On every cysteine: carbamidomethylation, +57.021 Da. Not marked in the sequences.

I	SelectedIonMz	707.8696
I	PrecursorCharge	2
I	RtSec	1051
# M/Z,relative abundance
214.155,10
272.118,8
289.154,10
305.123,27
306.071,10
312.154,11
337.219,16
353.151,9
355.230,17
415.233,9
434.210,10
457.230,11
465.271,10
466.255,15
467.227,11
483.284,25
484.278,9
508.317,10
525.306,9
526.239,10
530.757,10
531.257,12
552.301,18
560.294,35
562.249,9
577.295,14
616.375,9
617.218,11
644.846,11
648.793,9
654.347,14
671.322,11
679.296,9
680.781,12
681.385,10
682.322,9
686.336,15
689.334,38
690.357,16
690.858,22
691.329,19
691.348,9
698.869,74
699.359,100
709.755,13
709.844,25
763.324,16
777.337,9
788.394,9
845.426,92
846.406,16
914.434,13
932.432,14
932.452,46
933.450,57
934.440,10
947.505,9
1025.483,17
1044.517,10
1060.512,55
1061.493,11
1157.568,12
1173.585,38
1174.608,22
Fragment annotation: 560.29 y4, 689.33 y5, 788.39 y6, 845.43 y7, 932.45 y8, 1060.51 y9, 530.76 y9++, 1173.59 y10, 355.23 b3, 483.28 b4, 671.32 y5-H2O, 914.43 y8-H2O, 337.22 b3-H2O, 465.27 b4-H2O, 466.26 b4-NH3, 552.30 b5-H2O, 577.30 b10-H2O++, 214.16 a2, 698.87 precursor-H2O++, 699.36 precursor-NH3++, 531.26 y9++ isotope
Call: QILQSGVECRPK (high)
Elemental formula: C59H103N19O19S
Calculated monoisotopic mass: 1413.7398 Da
Mass error: -10.7 ppm
Cleavages seen: 7 of 11
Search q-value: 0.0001
Order taken from the database: Q1-I2, C9-K12

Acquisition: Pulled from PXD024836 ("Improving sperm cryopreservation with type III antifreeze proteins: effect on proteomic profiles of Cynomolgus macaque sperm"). The peptides come from proteins digested with trypsin. Instrument = timsTOF Pro.